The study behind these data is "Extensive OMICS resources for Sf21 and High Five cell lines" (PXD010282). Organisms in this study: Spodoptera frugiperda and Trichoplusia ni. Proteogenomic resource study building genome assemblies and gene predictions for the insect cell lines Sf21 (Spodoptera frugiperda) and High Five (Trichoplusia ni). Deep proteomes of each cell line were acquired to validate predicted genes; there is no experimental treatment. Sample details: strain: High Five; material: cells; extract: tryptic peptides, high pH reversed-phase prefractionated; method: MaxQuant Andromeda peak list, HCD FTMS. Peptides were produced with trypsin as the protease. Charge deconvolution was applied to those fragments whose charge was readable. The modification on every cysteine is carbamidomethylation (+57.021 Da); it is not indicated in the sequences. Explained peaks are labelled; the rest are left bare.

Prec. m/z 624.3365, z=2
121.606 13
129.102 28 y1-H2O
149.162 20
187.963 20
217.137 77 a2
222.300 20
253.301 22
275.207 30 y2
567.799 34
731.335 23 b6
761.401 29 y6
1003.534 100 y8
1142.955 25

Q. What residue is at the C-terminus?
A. Lysine, K.

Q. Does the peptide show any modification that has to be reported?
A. The answer is no.

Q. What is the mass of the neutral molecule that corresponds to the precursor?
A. A neutral mass of 1246.658 Da follows from (m/z − 1.00728) × 2.

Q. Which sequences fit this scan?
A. IMNKDEIEKK, probability 0.99

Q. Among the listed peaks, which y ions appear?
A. y2, y6 and y8.

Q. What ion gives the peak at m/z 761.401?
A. m/z 761.401 is y6: the last 6 residues (DEIEKK), charge 1+.